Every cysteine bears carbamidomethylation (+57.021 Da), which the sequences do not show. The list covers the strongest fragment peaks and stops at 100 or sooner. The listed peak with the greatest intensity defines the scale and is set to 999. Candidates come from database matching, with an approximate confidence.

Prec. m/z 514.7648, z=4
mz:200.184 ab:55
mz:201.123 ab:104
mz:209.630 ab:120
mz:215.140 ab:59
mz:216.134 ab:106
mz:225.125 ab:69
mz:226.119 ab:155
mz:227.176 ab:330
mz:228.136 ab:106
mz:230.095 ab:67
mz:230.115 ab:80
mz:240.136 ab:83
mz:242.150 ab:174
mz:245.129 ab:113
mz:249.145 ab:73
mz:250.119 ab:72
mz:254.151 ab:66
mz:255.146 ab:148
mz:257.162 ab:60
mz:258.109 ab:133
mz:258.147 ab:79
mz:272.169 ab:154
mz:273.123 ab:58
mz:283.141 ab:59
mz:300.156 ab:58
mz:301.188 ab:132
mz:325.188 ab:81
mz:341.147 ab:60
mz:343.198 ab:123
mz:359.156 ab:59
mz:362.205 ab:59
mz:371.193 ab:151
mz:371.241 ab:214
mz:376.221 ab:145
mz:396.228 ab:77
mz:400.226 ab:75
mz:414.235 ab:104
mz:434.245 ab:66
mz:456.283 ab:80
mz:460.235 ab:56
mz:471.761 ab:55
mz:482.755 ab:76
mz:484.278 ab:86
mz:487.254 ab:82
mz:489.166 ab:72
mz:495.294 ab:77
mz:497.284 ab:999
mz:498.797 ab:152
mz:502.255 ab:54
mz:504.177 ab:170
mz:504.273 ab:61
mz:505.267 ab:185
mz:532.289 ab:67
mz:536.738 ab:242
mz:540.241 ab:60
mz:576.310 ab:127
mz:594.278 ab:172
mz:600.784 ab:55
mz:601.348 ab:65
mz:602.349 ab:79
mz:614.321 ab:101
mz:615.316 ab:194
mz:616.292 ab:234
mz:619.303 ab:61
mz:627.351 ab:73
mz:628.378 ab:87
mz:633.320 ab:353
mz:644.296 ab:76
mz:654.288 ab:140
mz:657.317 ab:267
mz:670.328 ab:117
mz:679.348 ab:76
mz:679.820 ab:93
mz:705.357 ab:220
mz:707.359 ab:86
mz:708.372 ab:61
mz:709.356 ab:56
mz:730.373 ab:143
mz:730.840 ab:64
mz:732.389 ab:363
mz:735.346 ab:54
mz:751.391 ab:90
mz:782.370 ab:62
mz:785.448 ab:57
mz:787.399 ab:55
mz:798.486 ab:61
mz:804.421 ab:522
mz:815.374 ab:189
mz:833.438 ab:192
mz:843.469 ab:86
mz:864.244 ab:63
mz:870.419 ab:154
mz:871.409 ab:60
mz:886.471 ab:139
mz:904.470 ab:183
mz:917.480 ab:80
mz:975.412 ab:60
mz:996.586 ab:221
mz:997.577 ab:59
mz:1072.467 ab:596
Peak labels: y2 +PR 272.17, y3 +Q 400.23, y4 +P 497.28, y4^2+ 249.15, y5 +C 657.32, y7 +SA 815.37, y8 +C 975.41, y9 +P 1072.47, y9^2+ 536.74, y10^2+ +K 600.78, y11^2+ +S 644.30, y12^2+ +A 679.82, b2 +IL 227.18, b5 +AGE 484.28, y2-NH3 255.15, y16-NH3^2+ 871.41, a5 456.28, int(LAG) 242.15, int(AGE) 258.11, int(GEL) 300.16, int(LAGE) 371.19
Leading candidate: ILAGELTASKPCSACPQPR
Chance of being right: 99%
Modifications: only the fixed ones
Monoisotopic mass: 2055.0241 Da
Mass error: +2.9 ppm
Backbone bonds with an ion: 12 of 18
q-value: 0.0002
Organism: Galleria mellonella
Precursor neutral mass: 2055.030 Da

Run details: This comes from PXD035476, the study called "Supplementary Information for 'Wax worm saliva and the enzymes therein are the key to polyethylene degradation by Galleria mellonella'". Species: Galleria mellonella. Protease for the digest: trypsin. The instrument used was Q Exactive HF.